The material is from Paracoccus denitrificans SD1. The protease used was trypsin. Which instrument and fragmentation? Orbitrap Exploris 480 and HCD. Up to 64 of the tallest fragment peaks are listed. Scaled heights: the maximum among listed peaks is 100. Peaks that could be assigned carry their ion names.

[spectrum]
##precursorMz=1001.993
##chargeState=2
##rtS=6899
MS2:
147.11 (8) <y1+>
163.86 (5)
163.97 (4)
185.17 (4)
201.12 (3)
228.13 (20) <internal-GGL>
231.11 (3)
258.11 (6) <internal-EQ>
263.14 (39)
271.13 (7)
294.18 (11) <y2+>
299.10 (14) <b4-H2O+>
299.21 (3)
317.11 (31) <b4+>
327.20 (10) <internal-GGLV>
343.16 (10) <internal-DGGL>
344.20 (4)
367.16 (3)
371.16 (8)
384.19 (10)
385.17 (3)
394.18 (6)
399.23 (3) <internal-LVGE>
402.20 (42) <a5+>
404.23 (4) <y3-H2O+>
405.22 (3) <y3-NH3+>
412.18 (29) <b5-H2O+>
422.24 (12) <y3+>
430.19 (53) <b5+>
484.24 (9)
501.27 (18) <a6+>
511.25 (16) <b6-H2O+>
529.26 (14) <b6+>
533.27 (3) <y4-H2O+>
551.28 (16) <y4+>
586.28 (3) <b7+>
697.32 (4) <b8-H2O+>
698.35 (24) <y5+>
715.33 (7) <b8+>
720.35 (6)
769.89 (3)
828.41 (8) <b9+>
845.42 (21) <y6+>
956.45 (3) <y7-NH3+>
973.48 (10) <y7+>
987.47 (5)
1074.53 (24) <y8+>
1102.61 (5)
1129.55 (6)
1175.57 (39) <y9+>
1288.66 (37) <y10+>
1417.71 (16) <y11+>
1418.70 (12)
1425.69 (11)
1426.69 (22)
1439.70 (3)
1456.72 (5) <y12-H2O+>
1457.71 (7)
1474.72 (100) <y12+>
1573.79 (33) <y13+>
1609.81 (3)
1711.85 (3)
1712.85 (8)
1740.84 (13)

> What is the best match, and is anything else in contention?
SDGGLVGELTTQFFEQFK, confident, 99%

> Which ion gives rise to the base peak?
At m/z 1474.72: y12+, corresponding to the last 12 residues (GELTTQFFEQFK), charge 1+.

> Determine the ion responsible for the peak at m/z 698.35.
m/z 698.35 is assigned as y5+, that is, the last 5 residues (FEQFK), charge 1+.